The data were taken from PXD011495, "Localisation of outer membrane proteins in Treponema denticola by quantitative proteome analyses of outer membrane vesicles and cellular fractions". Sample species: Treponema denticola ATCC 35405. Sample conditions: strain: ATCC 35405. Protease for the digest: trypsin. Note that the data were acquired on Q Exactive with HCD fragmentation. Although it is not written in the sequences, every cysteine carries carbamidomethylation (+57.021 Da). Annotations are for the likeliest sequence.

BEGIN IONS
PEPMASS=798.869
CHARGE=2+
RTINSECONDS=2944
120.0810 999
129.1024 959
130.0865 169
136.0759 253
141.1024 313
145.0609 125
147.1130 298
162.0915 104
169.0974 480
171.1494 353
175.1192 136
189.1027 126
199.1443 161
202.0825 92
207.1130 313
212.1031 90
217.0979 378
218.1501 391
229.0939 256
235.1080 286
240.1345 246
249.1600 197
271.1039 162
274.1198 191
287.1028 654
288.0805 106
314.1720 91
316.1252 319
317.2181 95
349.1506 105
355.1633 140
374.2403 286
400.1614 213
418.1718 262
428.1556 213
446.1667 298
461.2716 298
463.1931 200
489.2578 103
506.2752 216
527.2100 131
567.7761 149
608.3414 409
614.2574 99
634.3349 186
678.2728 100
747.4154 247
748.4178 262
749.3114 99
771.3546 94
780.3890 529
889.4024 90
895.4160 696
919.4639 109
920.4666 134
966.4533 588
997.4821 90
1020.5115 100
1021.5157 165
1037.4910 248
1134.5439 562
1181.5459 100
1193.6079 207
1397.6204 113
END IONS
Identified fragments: 147.1130 is y1 +K; 218.1501 is y2 +A; 317.2181 is y3 +V; 374.2403 is y4 +G; 461.2716 is y5 +S; 608.3414 is y6 +F; 780.3890 is y8 +GD; 895.4160 is y9 +N(+0.98); 966.4533 is y10 +A; 1037.4910 is y11 +A; 1134.5439 is y12 +P; 567.7761 is y12 2+; 235.1080 is b2 +FS; 349.1506 is b4 +GG; 463.1931 is b5 +N; 129.1024 is y1-H2O; 130.0865 is y1-NH3; 217.0979 is b2-H2O; 274.1198 is b3-H2O; 446.1667 is b5-NH3; 614.2574 is b7-NH3; 207.1130 is a2; 141.1024 is internal PA-CO; 145.0609 is internal SG; 169.0974 is internal PA; 202.0825 is internal SGG; 212.1031 is internal NP; 229.0939 is internal GGN; 240.1345 is internal PAA; 288.0805 is internal N(+0.98)GD; 316.1252 is internal SGGN; 355.1633 is internal PAAN(+0.98); 527.2100 is internal PAAN(+0.98)GD; 120.0810 is imm F
Proposed sequence: FSGGNPAAN(+0.98)GDFSGVAK, near certain
Chemical formula: C69H101N19O25
Calculated mass: 1595.7216 Da
Intensity explained: 67%
Cleavages seen: 13 of 16
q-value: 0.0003
Species: Treponema denticola
Order not fixed by the main ion series: F1-S2, G10-D11